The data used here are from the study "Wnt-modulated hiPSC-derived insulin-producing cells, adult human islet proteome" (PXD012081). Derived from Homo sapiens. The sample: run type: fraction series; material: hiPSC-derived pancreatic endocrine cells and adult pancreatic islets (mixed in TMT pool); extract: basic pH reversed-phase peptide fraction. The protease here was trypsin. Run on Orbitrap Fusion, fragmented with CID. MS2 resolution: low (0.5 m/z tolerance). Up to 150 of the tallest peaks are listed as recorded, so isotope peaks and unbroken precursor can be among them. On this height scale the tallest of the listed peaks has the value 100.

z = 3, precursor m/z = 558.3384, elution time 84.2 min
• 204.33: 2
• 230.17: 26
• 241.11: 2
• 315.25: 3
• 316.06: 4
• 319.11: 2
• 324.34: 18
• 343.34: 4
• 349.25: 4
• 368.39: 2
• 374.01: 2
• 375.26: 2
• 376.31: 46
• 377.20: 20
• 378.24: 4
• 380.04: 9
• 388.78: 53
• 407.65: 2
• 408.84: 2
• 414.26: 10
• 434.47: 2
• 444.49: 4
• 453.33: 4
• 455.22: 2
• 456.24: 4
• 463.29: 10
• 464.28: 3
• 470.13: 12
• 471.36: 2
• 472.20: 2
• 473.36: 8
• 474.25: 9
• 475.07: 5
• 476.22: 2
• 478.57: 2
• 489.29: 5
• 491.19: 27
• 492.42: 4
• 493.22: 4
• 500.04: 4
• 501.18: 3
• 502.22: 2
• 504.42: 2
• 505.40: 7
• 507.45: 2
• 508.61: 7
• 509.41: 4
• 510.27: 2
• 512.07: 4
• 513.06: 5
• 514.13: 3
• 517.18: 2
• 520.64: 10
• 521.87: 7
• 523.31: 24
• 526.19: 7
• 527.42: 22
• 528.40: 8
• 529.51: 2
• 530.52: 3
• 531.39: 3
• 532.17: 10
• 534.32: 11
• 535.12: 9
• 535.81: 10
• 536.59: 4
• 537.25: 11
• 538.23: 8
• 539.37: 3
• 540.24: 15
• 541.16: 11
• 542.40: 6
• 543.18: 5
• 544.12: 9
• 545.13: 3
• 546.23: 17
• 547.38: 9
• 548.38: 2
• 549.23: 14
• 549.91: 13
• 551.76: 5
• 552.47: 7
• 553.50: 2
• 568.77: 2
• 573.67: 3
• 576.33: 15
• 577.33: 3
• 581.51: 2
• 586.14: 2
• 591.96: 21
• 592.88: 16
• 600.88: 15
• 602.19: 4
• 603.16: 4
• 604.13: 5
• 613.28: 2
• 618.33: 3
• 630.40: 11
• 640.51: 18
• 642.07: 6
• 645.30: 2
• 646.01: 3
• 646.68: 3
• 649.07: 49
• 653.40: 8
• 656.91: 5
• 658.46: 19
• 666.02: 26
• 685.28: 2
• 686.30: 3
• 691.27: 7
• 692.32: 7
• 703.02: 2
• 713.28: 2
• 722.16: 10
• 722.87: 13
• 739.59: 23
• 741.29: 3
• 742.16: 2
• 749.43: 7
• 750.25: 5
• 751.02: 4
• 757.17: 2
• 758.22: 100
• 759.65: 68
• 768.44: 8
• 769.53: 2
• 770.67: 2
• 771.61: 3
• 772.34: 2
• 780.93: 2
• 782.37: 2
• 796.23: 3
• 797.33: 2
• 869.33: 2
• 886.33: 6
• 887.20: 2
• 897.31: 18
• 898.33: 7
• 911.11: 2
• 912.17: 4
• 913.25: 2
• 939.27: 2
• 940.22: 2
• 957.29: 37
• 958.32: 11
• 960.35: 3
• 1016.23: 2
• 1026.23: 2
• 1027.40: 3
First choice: [+229.1629]-LALLQEERDK[+229.1629]
Match probability: 99%
Modified residues: a TMT 6/10/11-plex tag on the N-terminus and a TMT 6/10/11-plex tag on K10
Calculated mass: 1671.9925 Da
Backbone bonds with an ion: 8 of 9
Protein: Golgin subfamily B member 1 (GOLGB1, Q14789)
Residues: 1541-1550
Organism: Homo sapiens
Observed mass: 1671.993 Da
Residues whose order the peaks leave open: Q5-E6
Labelled peaks:
324.34 y3^2
343.34 b1
376.31 y1
388.78 y4^2
414.26 b2
491.19 y2
527.42 b3
528.40 b3 iso1
591.96 b8^2
630.40 y8^2 or y3-17
640.51 b4
649.07 b9^2
666.02 y9^2